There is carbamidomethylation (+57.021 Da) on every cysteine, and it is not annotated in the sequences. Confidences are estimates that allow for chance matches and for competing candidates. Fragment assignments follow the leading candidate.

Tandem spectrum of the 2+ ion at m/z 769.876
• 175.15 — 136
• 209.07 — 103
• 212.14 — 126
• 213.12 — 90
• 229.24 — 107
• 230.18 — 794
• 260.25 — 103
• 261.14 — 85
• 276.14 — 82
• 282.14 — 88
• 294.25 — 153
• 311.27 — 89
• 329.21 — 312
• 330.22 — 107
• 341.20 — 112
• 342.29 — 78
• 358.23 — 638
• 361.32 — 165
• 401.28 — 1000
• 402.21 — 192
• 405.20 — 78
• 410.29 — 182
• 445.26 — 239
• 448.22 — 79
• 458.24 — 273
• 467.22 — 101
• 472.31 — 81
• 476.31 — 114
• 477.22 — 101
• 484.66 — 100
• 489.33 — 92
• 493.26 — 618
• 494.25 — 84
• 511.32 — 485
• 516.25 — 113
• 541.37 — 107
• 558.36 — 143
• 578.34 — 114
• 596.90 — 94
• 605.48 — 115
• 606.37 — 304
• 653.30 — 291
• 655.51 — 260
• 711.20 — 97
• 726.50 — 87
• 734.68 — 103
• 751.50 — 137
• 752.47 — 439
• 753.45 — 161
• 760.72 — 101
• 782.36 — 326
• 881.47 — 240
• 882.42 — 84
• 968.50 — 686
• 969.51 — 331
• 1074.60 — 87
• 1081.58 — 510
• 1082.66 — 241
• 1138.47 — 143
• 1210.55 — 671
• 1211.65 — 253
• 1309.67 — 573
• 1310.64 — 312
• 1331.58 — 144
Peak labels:
  175.15 y1
  401.28 y3
  516.25 y4
  653.30 y5
  782.36 y6
  881.47 y7
  968.50 y8
  1081.58 y9
  541.37 y9²⁺
  1210.55 y10
  1309.67 y11
  655.51 y11²⁺
  230.18 b2
  329.21 b3
  458.24 b4
  1138.47 b10
  212.14 b2-H2O
  311.27 b3-H2O
  402.21 y3 isotope
  882.42 y7 isotope
  969.51 y8 isotope
  1082.66 y9 isotope
  1211.65 y10 isotope
  1310.64 y11 isotope
Likeliest peptide: TQVEISVEHDPER
How sure: 99%
Mods: none; Formula: C64H103N19O25; Theoretical neutral mass: 1537.7372 Da; Explained intensity: 56%; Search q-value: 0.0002; Precursor neutral mass: 1537.737 Da

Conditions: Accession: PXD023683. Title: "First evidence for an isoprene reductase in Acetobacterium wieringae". An anaerobic enrichment culture dominated by Acetobacterium wieringae (with a minor Comamonas sp.) was grown on H2/bicarbonate with or without isoprene to find proteins involved in isoprene reduction to methylbutene. Label-free comparative metaproteomics of replicate cultures from both conditions was combined with metagenome-assembled genomes. Sample details: organism: enrichment culture (Acetobacterium wieringae and Comamonas sp.); material: cells; medium: H2/bicarbonate minimal medium; treatment: isoprene; time: 10 days. Protein cleavage by trypsin. Instrument: Orbitrap Fusion Lumos, HCD. Fragment tolerance: 0.5 m/z.